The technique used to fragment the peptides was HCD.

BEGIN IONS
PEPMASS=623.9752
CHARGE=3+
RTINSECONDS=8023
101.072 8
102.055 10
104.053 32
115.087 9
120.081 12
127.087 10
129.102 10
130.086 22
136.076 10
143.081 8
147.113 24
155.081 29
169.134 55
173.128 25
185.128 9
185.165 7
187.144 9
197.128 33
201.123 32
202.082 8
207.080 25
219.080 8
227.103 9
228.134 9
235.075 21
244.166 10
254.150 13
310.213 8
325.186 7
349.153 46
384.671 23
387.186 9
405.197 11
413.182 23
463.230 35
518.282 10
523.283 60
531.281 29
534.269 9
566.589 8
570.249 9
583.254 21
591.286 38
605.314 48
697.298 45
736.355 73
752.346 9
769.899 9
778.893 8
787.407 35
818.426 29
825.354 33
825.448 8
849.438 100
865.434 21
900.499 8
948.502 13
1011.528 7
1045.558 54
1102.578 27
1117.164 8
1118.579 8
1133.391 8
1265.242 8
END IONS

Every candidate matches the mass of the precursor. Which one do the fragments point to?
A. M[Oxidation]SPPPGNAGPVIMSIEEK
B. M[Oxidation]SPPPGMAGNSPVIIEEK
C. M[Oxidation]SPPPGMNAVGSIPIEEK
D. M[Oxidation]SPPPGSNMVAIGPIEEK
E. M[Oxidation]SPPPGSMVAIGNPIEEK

Candidate A, M[Oxidation]SPPPGNAGPVIMSIEEK. The counts of b and y ions that match are 16 for A, 7 for B, 7 for C, 7 for D and 7 for E.

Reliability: very high
Peak identities:
147.113,y1
405.197,y3
518.282,y4
605.314,y5
736.355,y6
849.438,y7
948.502,y8
1045.558,y9
523.283,y9 2+
1102.578,y10
769.899,y15 2+
818.426,y16 2+
235.075,b2
583.254,b6
697.298,b7
825.354,b9
129.102,y1-H2O
130.086,y1-NH3
387.186,y3-H2O
207.080,a2
127.087,internal PG-CO
155.081,internal PG
169.134,internal PV-CO
173.128,internal SI-CO
197.128,internal PV
201.123,internal SI
219.080,internal MS
254.150,internal GPV
310.213,internal PVI
325.186,internal AGPV
463.230,internal PPPGN
534.269,internal PPPGNA
102.055,imm. E
104.053,imm. M